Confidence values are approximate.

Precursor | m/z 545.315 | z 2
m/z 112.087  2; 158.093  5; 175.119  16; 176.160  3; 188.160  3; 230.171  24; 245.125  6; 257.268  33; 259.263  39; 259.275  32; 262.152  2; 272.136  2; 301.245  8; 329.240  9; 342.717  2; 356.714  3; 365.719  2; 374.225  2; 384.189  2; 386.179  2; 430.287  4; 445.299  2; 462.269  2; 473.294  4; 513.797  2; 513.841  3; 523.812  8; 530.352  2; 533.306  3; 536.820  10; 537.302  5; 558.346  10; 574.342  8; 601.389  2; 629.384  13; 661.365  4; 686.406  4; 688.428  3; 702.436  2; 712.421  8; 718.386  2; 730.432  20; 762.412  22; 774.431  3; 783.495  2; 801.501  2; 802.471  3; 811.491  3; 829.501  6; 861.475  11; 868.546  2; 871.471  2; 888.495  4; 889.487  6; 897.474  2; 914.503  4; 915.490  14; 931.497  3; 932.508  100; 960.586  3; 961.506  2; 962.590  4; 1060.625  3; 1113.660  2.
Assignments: 175.119 = y1 +R; 374.225 = b2 +[+229.1629]-SG; 473.294 = b3 +V; 574.342 = b4 +T; 158.093 = y1-NH3; 272.136 = y2-NH3; 386.179 = y3-NH3; 445.299 = a3; 112.087 = imm. R-NH3; 230.171 = intact tag
Best match: [+229.1629]-SGVTINNR
ID confidence: very likely, 90%
Modifications: a TMT 6/10/11-plex tag on the N-terminus
Monoisotopic mass: 1088.6141 Da
Bonds covered: 4 of 7
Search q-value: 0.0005
Source protein: Probable NADH-dependent flavin oxidoreductase YqiG (yqiG, P54524)
Residues: 16-23
Organism: Bacillus subtilis

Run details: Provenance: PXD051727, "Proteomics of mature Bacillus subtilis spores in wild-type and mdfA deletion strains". Origin (species): Bacillus subtilis PY79. The protease used was trypsin. The mass spectrometer used for acquisition was Orbitrap Fusion.